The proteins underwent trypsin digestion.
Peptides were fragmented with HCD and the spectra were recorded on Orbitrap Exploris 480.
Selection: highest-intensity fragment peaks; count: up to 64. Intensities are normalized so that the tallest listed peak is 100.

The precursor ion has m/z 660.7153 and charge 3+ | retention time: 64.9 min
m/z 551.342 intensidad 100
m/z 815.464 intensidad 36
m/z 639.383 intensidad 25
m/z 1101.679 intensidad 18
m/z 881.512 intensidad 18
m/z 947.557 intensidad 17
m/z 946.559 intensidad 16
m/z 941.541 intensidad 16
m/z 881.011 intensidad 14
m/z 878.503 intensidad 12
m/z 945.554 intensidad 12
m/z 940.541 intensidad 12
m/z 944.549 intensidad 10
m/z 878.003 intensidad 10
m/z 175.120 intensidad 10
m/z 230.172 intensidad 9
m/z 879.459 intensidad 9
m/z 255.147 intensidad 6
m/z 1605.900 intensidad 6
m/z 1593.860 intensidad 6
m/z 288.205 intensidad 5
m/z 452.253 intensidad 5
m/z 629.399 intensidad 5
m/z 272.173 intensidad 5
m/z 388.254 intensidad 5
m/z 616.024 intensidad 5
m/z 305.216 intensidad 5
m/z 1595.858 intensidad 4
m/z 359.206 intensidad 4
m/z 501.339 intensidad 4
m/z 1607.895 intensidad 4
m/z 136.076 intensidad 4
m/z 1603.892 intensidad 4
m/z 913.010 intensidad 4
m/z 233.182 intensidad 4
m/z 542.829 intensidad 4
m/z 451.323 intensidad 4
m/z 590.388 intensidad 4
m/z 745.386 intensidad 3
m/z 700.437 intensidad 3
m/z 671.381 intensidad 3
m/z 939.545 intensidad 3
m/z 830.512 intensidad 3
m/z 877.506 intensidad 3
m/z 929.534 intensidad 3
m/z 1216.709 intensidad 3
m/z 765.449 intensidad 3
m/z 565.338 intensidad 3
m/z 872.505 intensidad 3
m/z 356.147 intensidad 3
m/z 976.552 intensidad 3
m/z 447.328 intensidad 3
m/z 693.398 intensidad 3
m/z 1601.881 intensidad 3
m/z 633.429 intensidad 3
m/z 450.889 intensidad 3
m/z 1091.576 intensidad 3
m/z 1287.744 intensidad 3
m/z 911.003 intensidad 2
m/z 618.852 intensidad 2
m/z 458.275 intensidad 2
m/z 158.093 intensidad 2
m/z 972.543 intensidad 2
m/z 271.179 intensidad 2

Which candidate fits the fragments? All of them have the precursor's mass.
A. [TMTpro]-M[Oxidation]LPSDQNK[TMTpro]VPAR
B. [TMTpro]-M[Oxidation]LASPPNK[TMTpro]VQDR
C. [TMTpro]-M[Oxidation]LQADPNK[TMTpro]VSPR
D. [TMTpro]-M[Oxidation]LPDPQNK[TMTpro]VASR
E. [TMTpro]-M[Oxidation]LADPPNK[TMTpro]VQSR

[TMTpro]-M[Oxidation]LQADPNK[TMTpro]VSPR, option C.

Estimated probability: 99%
What each peak is: 551.342 y7++; 815.464 b5-CH4SO; 639.383 parent-CH4SO+++; 1101.679 y7; 175.120 y1; 879.459 b5; 255.147 y2-NH3; 452.253 b1; 629.399 b3-CH4SO; 272.173 y2; 305.216 intact tag; 359.206 y3; 501.339 b2-CH4SO; 542.829 y7-NH3++; 700.437 b4-CH4SO; 830.512 internal PNK[TMTpro]VS; 1216.709 y8; 565.338 b2; 693.398 b3; 1287.744 y9; 458.275 y4; 158.093 y1-NH3